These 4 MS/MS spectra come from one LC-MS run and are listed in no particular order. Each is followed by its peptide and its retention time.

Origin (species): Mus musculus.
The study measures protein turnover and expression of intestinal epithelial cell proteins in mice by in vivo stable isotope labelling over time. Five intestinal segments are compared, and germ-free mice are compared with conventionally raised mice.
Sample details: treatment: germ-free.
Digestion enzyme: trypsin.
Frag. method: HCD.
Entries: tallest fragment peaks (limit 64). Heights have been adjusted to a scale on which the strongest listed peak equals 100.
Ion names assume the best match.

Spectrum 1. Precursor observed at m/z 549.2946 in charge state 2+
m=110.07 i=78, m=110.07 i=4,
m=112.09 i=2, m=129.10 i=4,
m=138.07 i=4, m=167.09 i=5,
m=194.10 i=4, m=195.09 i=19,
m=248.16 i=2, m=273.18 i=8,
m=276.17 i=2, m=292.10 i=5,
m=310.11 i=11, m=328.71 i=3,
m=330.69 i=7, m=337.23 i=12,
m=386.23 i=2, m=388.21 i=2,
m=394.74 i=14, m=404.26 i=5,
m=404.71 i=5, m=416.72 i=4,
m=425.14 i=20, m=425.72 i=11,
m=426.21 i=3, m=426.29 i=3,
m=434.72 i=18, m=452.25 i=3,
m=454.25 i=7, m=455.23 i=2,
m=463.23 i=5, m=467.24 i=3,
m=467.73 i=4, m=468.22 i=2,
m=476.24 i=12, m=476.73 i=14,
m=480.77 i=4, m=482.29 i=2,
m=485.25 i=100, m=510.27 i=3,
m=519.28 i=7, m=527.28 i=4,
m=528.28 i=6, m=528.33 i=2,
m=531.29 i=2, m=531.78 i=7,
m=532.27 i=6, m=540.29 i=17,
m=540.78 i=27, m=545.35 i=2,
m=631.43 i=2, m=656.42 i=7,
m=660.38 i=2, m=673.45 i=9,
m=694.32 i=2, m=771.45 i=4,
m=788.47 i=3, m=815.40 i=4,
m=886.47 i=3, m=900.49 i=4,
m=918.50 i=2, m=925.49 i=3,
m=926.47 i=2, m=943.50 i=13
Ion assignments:
m/z 248.16: y2 +TK
m/z 404.26: y3 +R
m/z 673.45: y5 +LR
m/z 337.23: y5²⁺
m/z 788.47: y6 +D
m/z 394.74: y6²⁺
m/z 452.25: y7²⁺ +D
m/z 480.77: y8²⁺ +G
m/z 195.09: b2 +HG
m/z 310.11: b3 +D
m/z 425.14: b4 +D
m/z 694.32: b6 +LR
m/z 425.72: b7²⁺ +R
m/z 476.24: b8²⁺ +T
m/z 129.10: y1-H2O
m/z 656.42: y5-NH3
m/z 328.71: y5-NH3²⁺
m/z 771.45: y6-NH3
m/z 386.23: y6-NH3²⁺
m/z 886.47: y7-NH3
m/z 943.50: y8-NH3
m/z 292.10: b3-H2O
m/z 467.24: b8-H2O²⁺
m/z 467.73: b8-NH3²⁺
m/z 167.09: a2
m/z 540.29: precursor-H2O²⁺
m/z 540.78: precursor-NH3²⁺
m/z 426.29: int. LRR
m/z 110.07: immonium H
m/z 112.09: immonium R-NH3
First choice: HGDDLRRTK
Match confidence: 99%
Alternative assignments: none
Retention time: 4.1 min

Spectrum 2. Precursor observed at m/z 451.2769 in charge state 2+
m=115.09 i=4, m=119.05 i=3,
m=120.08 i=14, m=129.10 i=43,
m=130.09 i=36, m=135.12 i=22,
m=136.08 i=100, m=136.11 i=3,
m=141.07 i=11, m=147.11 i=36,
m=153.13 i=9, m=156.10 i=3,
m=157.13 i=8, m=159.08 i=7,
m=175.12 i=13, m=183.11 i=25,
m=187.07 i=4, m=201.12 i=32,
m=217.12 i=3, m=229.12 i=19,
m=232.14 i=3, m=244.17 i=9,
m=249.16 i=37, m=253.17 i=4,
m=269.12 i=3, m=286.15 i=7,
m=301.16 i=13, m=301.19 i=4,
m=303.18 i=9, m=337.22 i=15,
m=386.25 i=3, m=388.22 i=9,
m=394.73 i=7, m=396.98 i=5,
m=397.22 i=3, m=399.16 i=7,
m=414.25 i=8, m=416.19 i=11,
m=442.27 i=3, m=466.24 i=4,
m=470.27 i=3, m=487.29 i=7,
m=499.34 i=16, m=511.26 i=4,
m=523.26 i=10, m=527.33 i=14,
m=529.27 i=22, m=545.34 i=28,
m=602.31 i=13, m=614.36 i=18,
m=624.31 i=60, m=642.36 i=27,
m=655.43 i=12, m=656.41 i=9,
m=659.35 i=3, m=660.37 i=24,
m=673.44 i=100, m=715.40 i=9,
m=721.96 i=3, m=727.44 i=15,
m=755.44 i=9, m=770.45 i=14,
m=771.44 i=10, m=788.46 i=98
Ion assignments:
m/z 147.11: y1 +K
m/z 673.44: y6
m/z 337.22: y6²⁺
m/z 788.46: y7 +D
m/z 394.73: y7²⁺
m/z 229.12: b2 +LD
m/z 529.27: b5 +GSR
m/z 642.36: b6 +L
m/z 755.44: b7 +I
m/z 129.10: y1-H2O
m/z 130.09: y1-NH3
m/z 655.43: y6-H2O
m/z 656.41: y6-NH3
m/z 770.45: y7-H2O
m/z 771.44: y7-NH3
m/z 511.26: b5-H2O
m/z 201.12: a2
m/z 614.36: a6
m/z 727.44: a7
m/z 442.27: precursor-H2O²⁺
m/z 301.16: int. GSR
m/z 414.25: int. GSRL
m/z 416.19: int. DGSR
First choice: LDGSRLIK
Match confidence: 99%
Alternative assignments: none
Retention time: 19.7 min

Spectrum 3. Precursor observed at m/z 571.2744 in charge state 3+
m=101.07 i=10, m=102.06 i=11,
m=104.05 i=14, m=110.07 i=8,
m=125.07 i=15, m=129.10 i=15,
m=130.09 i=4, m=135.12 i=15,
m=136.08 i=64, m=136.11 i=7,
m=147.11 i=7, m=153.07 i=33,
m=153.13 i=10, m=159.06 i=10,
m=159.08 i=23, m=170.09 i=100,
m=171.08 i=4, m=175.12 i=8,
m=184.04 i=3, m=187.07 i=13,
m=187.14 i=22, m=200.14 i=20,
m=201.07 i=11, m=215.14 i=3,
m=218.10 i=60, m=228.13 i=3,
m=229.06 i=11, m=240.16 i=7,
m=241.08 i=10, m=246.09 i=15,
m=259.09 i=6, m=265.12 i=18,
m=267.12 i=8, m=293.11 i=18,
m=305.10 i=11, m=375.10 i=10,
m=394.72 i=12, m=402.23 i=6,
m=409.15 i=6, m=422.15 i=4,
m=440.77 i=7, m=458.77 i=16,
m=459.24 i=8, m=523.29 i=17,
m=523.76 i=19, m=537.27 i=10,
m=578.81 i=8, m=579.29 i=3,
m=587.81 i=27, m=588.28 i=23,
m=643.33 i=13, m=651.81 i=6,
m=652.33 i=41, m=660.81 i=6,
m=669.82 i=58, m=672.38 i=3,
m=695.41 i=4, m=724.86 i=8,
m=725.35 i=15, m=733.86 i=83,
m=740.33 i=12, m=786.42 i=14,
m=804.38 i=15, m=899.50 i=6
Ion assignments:
m/z 147.11: y1 +K
m/z 402.23: y6²⁺
m/z 458.77: y7²⁺ +I
m/z 523.29: y8²⁺ +E
m/z 587.81: y9²⁺ +E
m/z 652.33: y10²⁺ +E
m/z 733.86: y11²⁺ +Y
m/z 246.09: b2 +NM
m/z 409.15: b3 +Y
m/z 129.10: y1-H2O
m/z 130.09: y1-NH3
m/z 672.38: y5-NH3
m/z 786.42: y6-NH3
m/z 899.50: y7-NH3
m/z 578.81: y9-H2O²⁺
m/z 643.33: y10-H2O²⁺
m/z 724.86: y11-H2O²⁺
m/z 725.35: y11-NH3²⁺
m/z 229.06: b2-NH3
m/z 218.10: a2
m/z 200.14: int. IN-CO
m/z 228.13: int. IN
m/z 241.08: int. EE-H2O
m/z 259.09: int. EE
m/z 265.12: int. YE-CO
m/z 293.11: int. YE
m/z 422.15: int. YEE
m/z 102.06: immonium E
m/z 104.05: immonium M
m/z 136.08: immonium Y
First choice: NMYEEEINETRRK
Match confidence: 99%
Alternative assignments: none
Retention time: 26.7 min

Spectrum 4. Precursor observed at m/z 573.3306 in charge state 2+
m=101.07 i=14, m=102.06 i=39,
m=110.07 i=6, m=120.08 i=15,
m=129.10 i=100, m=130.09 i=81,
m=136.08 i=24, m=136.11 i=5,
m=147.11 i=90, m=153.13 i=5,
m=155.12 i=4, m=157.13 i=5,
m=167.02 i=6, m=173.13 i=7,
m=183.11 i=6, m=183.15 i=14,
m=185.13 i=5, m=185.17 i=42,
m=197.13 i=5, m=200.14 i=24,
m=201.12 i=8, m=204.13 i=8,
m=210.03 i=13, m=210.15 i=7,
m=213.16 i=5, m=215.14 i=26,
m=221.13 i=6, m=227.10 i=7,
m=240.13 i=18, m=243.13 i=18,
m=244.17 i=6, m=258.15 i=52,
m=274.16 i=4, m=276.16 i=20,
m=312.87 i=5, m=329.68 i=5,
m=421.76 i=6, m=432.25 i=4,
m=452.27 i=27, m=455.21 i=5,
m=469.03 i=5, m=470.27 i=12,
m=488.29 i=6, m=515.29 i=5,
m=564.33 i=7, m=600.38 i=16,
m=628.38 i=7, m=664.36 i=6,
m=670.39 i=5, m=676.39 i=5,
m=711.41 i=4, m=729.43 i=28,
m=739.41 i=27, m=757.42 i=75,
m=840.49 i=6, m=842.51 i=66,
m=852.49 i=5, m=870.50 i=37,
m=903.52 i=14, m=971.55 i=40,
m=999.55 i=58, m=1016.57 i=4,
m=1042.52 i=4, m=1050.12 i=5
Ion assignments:
m/z 147.11: y1 +K
m/z 276.16: y2 +E
m/z 676.39: y6
m/z 903.52: y8 +AR
m/z 452.27: y8²⁺
m/z 243.13: b2 +LE
m/z 470.27: b4 +AR
m/z 670.39: b6 +LS
m/z 757.42: b7 +S
m/z 870.50: b8 +L
m/z 999.55: b9 +E
m/z 129.10: y1-H2O
m/z 130.09: y1-NH3
m/z 258.15: y2-H2O
m/z 739.41: b7-H2O
m/z 852.49: b8-H2O
m/z 215.14: a2
m/z 729.43: a7
m/z 842.51: a8
m/z 971.55: a9
m/z 564.33: precursor-H2O²⁺
m/z 173.13: int. LS-CO
m/z 183.11: int. LS-H2O
m/z 201.12: int. LS
m/z 102.06: immonium E
First choice: LEARLSSLEK
Match confidence: 99%
Alternative assignments: none
Retention time: 27.7 min